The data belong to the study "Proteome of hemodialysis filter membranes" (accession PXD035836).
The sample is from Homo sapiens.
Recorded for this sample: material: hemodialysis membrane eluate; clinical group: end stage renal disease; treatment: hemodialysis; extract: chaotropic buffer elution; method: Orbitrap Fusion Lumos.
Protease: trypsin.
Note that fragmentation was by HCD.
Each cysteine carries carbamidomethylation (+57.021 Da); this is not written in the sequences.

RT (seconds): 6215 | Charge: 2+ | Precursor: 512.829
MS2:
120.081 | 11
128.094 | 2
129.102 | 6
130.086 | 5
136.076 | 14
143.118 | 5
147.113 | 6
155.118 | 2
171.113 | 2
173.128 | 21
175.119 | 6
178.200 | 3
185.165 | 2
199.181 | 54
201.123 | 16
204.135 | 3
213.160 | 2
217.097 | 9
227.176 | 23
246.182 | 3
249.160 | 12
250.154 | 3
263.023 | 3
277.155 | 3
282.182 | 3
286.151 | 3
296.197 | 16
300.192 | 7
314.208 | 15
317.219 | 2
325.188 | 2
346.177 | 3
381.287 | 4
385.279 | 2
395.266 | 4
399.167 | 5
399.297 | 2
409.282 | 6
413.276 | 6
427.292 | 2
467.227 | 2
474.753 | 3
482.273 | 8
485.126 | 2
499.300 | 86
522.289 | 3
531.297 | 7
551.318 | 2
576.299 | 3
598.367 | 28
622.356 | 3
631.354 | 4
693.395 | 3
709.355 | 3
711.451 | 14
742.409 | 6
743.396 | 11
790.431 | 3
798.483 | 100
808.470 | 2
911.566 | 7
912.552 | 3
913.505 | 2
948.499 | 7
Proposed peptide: LLSLVPVQR - almost certain, 99%
Modifications: none
Theoretical neutral mass: 1023.6441 Da
Intensity explained: 71%
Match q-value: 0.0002
Species: Homo sapiens
Neutral mass: 1023.643 Da
Stretches of unproven order: P6-Q8
Fragment annotation:
int. LS-CO	173.128
y1	175.119
int. LV-CO	185.165
a2	199.181
int. LS	201.123
int. LV	213.160
b2	227.176
y4++	250.154
int. SLV-H2O	282.182
y2-NH3	286.151
b3-H2O	296.197
int. SLV	300.192
b3	314.208
int. PVQ	325.188
a4	399.297
b4-H2O	409.282
int. LSLV	413.276
b4	427.292
y4-NH3	482.273
y4	499.300
y5	598.367
y6	711.451
y7	798.483
y8	911.566